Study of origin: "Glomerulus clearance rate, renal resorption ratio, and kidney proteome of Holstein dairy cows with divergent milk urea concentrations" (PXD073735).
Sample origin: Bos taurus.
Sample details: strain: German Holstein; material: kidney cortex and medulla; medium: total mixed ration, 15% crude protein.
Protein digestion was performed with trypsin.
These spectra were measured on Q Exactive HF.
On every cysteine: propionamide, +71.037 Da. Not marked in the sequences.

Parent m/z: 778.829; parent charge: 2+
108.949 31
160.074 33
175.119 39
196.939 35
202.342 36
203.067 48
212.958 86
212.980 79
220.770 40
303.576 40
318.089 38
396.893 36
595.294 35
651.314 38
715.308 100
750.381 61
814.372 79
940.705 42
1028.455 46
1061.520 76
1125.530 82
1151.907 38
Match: SDDNPDVVYETM[+15.9949]R (confidence 99%)
Mods: oxidation on M12; Formula: C63H97N17O27S; Calculated mass: 1555.6461 Da; Bond coverage: 7 of 12; Source protein: DCC-interacting protein 13-alpha (APPL1, A5PKI0); Residues: 513-525; Taxon: Bos taurus; Observed mass: 1555.643 Da; Order not fixed by the main ion series: S1-D2, D6-V7, Y9-M12
Fragment matches: 175.119 [y1+]; 203.067 [b2+]; 318.089 [b3+]; 651.314 [y5-CH4SO+]; 715.308 [y5+]; 750.381 [y6-CH4SO+]; 814.372 [y6+]; 1028.455 [y8+]; 1061.520 [y9-CH4SO+]; 1125.530 [y9+]